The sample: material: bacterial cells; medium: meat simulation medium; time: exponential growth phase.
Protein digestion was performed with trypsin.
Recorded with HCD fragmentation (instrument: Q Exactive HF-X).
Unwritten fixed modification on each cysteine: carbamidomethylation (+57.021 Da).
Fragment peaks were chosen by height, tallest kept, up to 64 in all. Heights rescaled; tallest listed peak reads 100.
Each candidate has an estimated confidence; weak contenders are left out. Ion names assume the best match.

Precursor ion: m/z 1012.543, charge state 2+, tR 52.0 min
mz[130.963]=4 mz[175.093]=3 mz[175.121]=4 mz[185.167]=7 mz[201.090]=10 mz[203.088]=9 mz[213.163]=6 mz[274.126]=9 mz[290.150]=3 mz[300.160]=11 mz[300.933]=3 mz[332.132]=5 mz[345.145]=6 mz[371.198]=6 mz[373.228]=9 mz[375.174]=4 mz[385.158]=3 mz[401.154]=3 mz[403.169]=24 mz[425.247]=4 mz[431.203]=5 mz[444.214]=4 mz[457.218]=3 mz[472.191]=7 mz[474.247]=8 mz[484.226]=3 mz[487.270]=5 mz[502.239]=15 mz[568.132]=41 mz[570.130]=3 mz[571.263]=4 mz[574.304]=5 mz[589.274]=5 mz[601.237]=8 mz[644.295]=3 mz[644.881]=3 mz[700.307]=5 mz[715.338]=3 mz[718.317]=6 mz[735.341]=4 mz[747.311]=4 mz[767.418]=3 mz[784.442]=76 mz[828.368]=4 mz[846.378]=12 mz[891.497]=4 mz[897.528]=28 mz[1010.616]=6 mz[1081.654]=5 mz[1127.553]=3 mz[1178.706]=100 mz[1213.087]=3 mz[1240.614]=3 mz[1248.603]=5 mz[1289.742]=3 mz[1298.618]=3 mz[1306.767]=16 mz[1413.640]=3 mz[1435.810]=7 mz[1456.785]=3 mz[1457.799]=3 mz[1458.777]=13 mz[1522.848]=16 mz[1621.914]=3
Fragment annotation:
175.12: y1+ +R
373.23: y3+ +PT
487.27: y4+ +N
574.30: y5+ +S
784.44: y7+ +PL
897.53: y8+ +I
1010.62: y9+ +I
1081.65: y10+ +A
1178.71: y11+ +P
1306.77: y12+ +Q
1435.81: y13+ +E
1522.85: y14+ +S
1621.91: y15+ +V
203.09: b2+ +AM
274.13: b3+ +A
403.17: b4+ +E
502.24: b5+ +V
589.27: b6+ +S
718.32: b7+ +E
846.38: b8+ +Q
1127.55: b11+ +PAI
767.42: y7-NH3+
1289.74: y12-NH3+
644.88: y12-H2O++
385.16: b4-H2O+
484.23: b5-H2O+
571.26: b6-H2O+
700.31: b7-H2O+
828.37: b8-H2O+
175.09: a2+
375.17: a4+
474.25: a5+
201.09: internal AE
300.16: internal AEV
332.13: internal MAE
345.15: internal SEQ
431.20: internal MAEV
444.21: internal VSEQ
Assignment: AMAEVSEQPAIIPLSNPTR (high)
Bonds covered: 15 of 18
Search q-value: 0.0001
Observed mass: 2023.071 Da